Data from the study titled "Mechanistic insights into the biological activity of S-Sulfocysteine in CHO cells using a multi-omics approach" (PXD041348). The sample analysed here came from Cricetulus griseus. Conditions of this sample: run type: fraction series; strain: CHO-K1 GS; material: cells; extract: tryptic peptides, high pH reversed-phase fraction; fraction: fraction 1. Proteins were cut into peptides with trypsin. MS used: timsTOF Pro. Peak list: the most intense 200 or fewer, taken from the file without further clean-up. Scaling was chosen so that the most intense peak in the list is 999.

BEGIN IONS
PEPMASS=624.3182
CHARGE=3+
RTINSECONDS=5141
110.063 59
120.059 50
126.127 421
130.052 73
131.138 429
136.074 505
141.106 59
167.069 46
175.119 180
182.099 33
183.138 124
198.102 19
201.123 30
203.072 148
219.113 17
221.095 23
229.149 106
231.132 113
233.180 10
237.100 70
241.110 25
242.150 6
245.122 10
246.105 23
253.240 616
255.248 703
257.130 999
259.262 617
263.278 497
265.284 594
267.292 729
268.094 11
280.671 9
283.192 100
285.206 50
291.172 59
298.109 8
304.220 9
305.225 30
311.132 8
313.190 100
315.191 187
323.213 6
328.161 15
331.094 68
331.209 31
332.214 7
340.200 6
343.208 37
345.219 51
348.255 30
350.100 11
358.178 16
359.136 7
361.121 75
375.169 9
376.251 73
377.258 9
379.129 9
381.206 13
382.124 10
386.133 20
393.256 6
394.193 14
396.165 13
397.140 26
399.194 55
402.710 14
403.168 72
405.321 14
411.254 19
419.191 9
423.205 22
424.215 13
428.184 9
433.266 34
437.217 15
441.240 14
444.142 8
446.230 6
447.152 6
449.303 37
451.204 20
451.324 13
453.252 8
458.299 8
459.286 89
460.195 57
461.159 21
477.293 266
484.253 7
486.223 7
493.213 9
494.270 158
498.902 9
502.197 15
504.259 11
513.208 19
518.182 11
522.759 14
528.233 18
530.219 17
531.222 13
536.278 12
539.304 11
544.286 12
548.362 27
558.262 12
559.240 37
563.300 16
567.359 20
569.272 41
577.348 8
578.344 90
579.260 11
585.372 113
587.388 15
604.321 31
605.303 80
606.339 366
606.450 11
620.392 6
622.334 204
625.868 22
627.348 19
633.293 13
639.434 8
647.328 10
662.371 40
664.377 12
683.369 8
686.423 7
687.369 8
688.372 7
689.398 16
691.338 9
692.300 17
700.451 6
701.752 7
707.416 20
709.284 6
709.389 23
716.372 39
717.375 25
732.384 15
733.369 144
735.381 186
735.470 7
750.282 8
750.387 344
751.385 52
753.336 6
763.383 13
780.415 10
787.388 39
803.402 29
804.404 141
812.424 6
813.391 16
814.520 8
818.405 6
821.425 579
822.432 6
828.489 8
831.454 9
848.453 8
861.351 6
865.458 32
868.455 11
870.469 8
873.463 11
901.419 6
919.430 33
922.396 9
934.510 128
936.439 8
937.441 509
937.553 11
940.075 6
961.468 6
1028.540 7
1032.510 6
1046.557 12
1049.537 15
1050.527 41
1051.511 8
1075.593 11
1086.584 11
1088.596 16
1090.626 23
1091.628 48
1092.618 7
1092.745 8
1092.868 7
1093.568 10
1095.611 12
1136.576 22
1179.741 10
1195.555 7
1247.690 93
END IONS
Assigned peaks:
ion	m/z
y(1)	175.119
y(3)	331.209
y(4)	494.270
y(5)	622.334
y(6)	750.387
y(7)	821.425
y(8)	934.510
y(9)	1049.537
y(10)	1136.576
b(1)	376.251
b(2)	477.293
b(3)	606.339
b(4)	735.381
b(6)	937.441
b(7)	1050.527
y(5)-NH3	605.303
y(6)-NH3	733.369
b(2)-H2O	459.286
b(5)-H2O	804.404
b(6)-H2O	919.430
b(7)-H2O	1032.510
a(1)	348.255
a(2)	449.303
a(3)	578.344
int(AQQ)	328.161
imm. Y	136.074
reporter ion	126.127
reporter ion	131.138
y(3) M+1	332.214
b(1) M+1	377.258
y(6) M+1	751.385
y(7) M+1	822.432
Candidate sequences:
* (+304.21)-ATEESDLAQQYGVR: almost certain
Modified residues: a TMTpro tag on the N-terminus
Chemical formula: C73[13C]7H128N20[15N]2O29
Explained intensity: 38%
Backbone bonds with an ion: 12 of 13
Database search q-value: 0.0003
Measured neutral mass: 1869.933 Da
Termini: one end was not made by the enzyme